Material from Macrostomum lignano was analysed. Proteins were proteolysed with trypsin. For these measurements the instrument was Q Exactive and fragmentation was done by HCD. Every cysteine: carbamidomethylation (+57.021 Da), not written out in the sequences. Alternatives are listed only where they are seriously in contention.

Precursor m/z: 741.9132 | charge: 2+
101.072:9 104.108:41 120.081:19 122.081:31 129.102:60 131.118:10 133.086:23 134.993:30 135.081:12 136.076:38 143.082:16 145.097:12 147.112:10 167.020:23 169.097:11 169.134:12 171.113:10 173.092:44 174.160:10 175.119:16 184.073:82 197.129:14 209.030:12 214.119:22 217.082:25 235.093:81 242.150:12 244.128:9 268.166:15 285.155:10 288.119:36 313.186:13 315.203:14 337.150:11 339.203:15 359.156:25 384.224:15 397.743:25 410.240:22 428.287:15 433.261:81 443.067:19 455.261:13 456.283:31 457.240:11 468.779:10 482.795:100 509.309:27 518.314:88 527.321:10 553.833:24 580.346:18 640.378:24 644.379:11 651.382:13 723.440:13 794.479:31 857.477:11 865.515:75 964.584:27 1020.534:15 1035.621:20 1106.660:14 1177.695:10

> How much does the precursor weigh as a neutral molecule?
The m/z less the proton mass (1.00728), all multiplied by 2, is 1481.812 Da.

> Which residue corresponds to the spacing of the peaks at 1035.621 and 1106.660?
They sit 71.039 apart, and that matches alanine (A) (residue mass 71.037).

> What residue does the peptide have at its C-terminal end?
D = aspartate.

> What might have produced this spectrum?
KVDLPVAAAVAAAATD (confidence 99%)

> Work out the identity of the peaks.
m/z 143.082: internal AA
m/z 145.097: internal AT-CO
m/z 169.134: internal PV-CO
m/z 171.113: internal VA
m/z 173.092: internal AT
m/z 197.129: internal PV
m/z 214.119: internal AAA
m/z 217.082: y2-H2O
m/z 235.093: y2
m/z 242.150: internal VAA
m/z 244.128: internal AAT
m/z 268.166: internal PVA
m/z 285.155: internal AAAA
m/z 288.119: y3-H2O
m/z 313.186: internal VAAA
m/z 315.203: a3
m/z 339.203: internal PVAA
m/z 359.156: y4-H2O
m/z 397.743: b8^2+
m/z 410.240: internal PVAAA
m/z 428.287: a4
m/z 433.261: b9^2+
m/z 456.283: b4
m/z 482.795: b10^2+
m/z 509.309: b11-H2O^2+
m/z 518.314: b11^2+
m/z 553.833: b12^2+
m/z 580.346: b13-H2O^2+
m/z 723.440: b7
m/z 794.479: b8
m/z 865.515: b9
m/z 964.584: b10
m/z 1035.621: b11
m/z 1106.660: b12
m/z 1177.695: b13

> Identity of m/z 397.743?
m/z 397.743 is assigned as b8^2+, that is, the first 8 residues (KVDLPVAA), charge 2+.